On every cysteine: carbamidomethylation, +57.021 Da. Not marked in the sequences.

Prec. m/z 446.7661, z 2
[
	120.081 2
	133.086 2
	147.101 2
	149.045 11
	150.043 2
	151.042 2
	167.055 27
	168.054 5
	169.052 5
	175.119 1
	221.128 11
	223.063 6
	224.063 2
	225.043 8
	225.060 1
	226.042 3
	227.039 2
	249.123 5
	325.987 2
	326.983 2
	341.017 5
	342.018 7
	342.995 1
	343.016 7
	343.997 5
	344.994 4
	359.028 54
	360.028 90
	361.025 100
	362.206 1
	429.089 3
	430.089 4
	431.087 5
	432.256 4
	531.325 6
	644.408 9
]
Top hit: TFLVAVSR
Assignment confidence: 90%
Mods: none | Formula: C41H69N11O11 | Error: -0.2 ppm | Intensity explained: 10% | Organism: Phaffia rhodozyma | Stretches of unproven order: T1-F2, A5-S7
Annotated peaks: {"120.081": "imm(F)", "175.119": "y(1)", "221.128": "a(2)", "249.123": "b(2)", "362.206": "b(3)", "432.256": "y(4)", "531.325": "y(5)", "644.408": "y(6)"}

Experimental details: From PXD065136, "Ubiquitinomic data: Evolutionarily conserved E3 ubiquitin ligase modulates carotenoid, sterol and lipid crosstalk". Derived from Phaffia rhodozyma. Experimental condition: strain: CBS 6938; genotype: wild type; material: cells; time: 12 h culture; extract: K-ε-GG ubiquitin remnant peptide enrichment. Peptides were generated by digestion with trypsin. The mass spectrometer used was Q Exactive HF-X, with HCD as the fragmentation method.